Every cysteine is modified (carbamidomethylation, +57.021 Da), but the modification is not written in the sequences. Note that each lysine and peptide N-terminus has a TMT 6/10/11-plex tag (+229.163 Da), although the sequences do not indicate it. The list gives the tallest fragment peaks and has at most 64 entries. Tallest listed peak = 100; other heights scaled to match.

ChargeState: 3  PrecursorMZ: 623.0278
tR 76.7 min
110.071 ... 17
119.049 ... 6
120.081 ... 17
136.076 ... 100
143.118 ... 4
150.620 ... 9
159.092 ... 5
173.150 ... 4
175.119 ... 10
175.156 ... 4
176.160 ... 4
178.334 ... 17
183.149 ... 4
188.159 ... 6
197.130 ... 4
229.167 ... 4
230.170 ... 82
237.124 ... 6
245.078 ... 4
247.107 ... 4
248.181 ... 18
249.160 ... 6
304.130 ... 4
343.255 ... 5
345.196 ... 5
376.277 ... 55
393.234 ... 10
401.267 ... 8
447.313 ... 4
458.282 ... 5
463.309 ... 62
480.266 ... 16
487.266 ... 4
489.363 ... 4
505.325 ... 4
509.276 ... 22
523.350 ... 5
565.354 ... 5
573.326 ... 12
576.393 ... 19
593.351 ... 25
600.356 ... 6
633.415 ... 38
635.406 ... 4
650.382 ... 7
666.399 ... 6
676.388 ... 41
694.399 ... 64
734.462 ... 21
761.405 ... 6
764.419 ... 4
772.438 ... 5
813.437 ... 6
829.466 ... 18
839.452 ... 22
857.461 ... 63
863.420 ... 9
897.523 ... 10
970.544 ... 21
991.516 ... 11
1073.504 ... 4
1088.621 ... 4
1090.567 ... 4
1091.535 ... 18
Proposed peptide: YSLTYIYTGLSK, 0.99
Elemental formula: C83[13C]8H141N15[15N]2O24
Monoisotopic mass: 1866.0544 Da
Error: +3.8 ppm
Intensity explained: 67%
Protein: Zinc-alpha-2-glycoprotein (AZGP1, P25311)
Protein positions: 28-39
Identified fragments:
110.071 ... 17 = none
119.049 ... 6 = none
120.081 ... 17 = none
136.076 ... 100 = imm Y
143.118 ... 4 = none
150.620 ... 9 = none
159.092 ... 5 = none
173.150 ... 4 = none
175.119 ... 10 = none
175.156 ... 4 = none
176.160 ... 4 = none
178.334 ... 17 = none
183.149 ... 4 = none
188.159 ... 6 = none
197.130 ... 4 = none
229.167 ... 4 = none
230.170 ... 82 = cleaved tag
237.124 ... 6 = none
245.078 ... 4 = none
247.107 ... 4 = none
248.181 ... 18 = none
249.160 ... 6 = none
304.130 ... 4 = none
343.255 ... 5 = none
345.196 ... 5 = none
376.277 ... 55 = y_1
393.234 ... 10 = b_1
401.267 ... 8 = none
447.313 ... 4 = none
458.282 ... 5 = none
463.309 ... 62 = y_2
480.266 ... 16 = b_2
487.266 ... 4 = none
489.363 ... 4 = none
505.325 ... 4 = none
509.276 ... 22 = none
523.350 ... 5 = none
565.354 ... 5 = a_3
573.326 ... 12 = none
576.393 ... 19 = y_3
593.351 ... 25 = b_3
600.356 ... 6 = none
633.415 ... 38 = y_4
635.406 ... 4 = none
650.382 ... 7 = none
666.399 ... 6 = none
676.388 ... 41 = b_4-H2O
694.399 ... 64 = b_4
734.462 ... 21 = y_5
761.405 ... 6 = none
764.419 ... 4 = none
772.438 ... 5 = none
813.437 ... 6 = none
829.466 ... 18 = a_5
839.452 ... 22 = b_5-H2O
857.461 ... 63 = b_5
863.420 ... 9 = none
897.523 ... 10 = y_6
970.544 ... 21 = b_6
991.516 ... 11 = none
1073.504 ... 4 = none
1088.621 ... 4 = none
1090.567 ... 4 = none
1091.535 ... 18 = none

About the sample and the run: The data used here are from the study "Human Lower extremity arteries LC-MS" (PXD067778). Sample species: Homo sapiens. Recorded for this sample: material: lower extremity artery. The proteins had been digested by trypsin. Fragmentation was carried out by HCD, with TripleTOF 5600 as the instrument.